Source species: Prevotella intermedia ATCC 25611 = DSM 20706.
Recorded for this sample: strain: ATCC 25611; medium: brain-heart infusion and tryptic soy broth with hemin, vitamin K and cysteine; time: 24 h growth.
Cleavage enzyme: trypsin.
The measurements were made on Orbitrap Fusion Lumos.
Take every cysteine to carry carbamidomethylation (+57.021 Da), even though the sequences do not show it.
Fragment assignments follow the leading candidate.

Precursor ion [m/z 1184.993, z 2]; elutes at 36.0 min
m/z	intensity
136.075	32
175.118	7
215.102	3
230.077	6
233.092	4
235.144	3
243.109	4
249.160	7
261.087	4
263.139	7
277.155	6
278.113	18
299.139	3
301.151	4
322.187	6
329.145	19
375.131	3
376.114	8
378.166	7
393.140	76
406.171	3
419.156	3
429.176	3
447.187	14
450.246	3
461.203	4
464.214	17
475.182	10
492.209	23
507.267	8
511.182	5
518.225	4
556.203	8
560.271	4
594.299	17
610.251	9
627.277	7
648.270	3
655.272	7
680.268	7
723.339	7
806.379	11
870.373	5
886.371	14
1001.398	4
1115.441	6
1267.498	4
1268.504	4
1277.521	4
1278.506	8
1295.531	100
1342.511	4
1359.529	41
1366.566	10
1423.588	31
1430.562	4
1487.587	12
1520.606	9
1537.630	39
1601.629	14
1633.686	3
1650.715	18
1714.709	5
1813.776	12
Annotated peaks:
  175.12 y1
  322.19 y2
  450.25 y3
  507.27 y4
  594.30 y5
  723.34 y6
  886.37 y7
  1001.40 y8
  1115.44 y9
  1359.53 y11
  680.27 y11 2+
  1430.56 y12
  1487.59 y13
  1601.63 y14
  1714.71 y15
  278.11 b2
  393.14 b3
  492.21 b4
  655.27 b5
  1295.53 y11-CH4SO
  1342.51 y11-NH3
  648.27 y11-CH4SO 2+
  1366.57 y12-CH4SO
  1423.59 y13-CH4SO
  1537.63 y14-CH4SO
  1650.72 y15-CH4SO
  1813.78 y16-CH4SO
  261.09 b2-NH3
  375.13 b3-H2O
  376.11 b3-NH3
  475.18 b4-NH3
  464.21 a4
  627.28 a5
  215.10 DV internal
  230.08 ND internal
  235.14 VY-CO internal
  243.11 NGA internal
  249.16 YI-CO internal
  263.14 VY internal
  277.16 YI internal
  329.15 NDV internal
  378.17 DVY internal
  136.08 immonium Y
Potential peptides:
1) YNDVYINGAPM[Oxidation]NDM[Dioxidation]ESGQFR (prob. 85%)
Calculated monoisotopic mass: 2367.9736 Da | Intensity explained: 85% | Neutral mass: 2367.971 Da | Order not shown by the fragments: Y1-N2, P10-M11